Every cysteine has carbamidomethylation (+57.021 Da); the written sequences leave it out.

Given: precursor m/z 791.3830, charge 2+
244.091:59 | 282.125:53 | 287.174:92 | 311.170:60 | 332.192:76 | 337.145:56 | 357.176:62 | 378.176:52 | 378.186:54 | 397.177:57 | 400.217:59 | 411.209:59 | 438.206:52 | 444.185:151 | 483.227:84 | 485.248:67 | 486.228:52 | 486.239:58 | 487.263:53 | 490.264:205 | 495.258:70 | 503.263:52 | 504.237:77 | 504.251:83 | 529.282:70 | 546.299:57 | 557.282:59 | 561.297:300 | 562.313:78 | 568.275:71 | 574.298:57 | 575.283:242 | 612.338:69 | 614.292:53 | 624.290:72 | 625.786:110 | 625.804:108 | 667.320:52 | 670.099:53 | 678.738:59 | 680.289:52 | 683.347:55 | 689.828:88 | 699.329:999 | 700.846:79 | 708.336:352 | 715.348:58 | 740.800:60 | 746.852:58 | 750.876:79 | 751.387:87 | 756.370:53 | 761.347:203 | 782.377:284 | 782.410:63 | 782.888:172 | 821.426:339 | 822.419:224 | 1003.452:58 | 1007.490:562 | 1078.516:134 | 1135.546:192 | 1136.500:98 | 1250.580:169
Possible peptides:
* ALFN[Deamidated]GAGEIM[Oxidation]ALDSR (0.99)
Intensity explained: 61%
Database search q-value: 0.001
Measured neutral mass: 1580.751 Da
Residues whose order the peaks leave open: A1-L2, G7-E8, L12-R15
What each peak is:
332.192  b3
411.209  y7^2
486.239  b5-H2O
490.264  y4
504.251  b5
557.282  b6-H2O
561.297  y5
568.275  y11^2
575.283  b6
614.292  b7-H2O
625.786  y12^2
667.320  y13-CH4SO^2
699.329  y13^2
708.336  y6
746.852  y14-H2O^2
761.347  b8
782.377  precursor-H2O^2
821.426  y7
1003.452  b10-H2O
1007.490  y9
1078.516  y10
1135.546  y11
1250.580  y12

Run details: The study's record names Pichia kudriavzevii and Pichia kluyveri. The study examines the physiological strategies by which native Pichia yeasts antagonise the grey mould fungus Botrytis cinerea. Proteomes of Pichia kluyveri and Pichia kudriavzevii grown in mono-culture were profiled by label-free proteomics; only one run per species is deposited here. Experimental condition: material: cells from culture; treatment: mono-culture. Enzymatic digestion was performed using trypsin. Data were collected on timsTOF Pro.